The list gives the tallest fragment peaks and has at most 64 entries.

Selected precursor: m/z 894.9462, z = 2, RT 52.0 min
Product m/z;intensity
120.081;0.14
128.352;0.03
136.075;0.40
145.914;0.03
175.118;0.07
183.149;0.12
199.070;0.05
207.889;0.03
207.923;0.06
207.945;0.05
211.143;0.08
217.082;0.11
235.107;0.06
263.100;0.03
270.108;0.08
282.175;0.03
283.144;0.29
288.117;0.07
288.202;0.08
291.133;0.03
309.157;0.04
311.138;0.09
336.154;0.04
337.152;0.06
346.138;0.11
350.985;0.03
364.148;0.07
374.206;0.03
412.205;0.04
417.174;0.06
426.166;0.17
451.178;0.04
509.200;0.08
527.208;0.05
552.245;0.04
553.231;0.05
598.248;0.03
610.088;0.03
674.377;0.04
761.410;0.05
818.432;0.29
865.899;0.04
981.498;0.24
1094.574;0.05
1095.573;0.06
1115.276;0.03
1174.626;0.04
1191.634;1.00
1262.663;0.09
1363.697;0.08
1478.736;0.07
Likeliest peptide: YFDTAPLYGSGLSEIR
Chance of being right: 99%
Explained intensity: 84%
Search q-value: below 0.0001
Stretches of unproven order: Y1-F2, G11-E14
Ions assigned:
F immonium	120.081
Y immonium	136.075
y1	175.118
int(PL-CO)	183.149
int(DT-H2O)	199.070
int(PL)	211.143
int(DT)	217.082
int(FD-CO)	235.107
int(FD)	263.100
int(DTA-H2O)	270.108
a2	283.144
int(DTA)	288.117
y2	288.202
b2	311.138
int(FDT-H2O)	346.138
int(FDT)	364.148
int(PLY)	374.206
b3	426.166
b4-H2O	509.200
b4	527.208
b5	598.248
y6	674.377
y7	761.410
y8	818.432
y9	981.498
y10	1094.574
y10 isotope	1095.573
y11	1191.634
y12	1262.663
y13	1363.697
y14	1478.736

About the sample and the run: Digestion protease: trypsin. Run on Q Exactive, fragmented with HCD.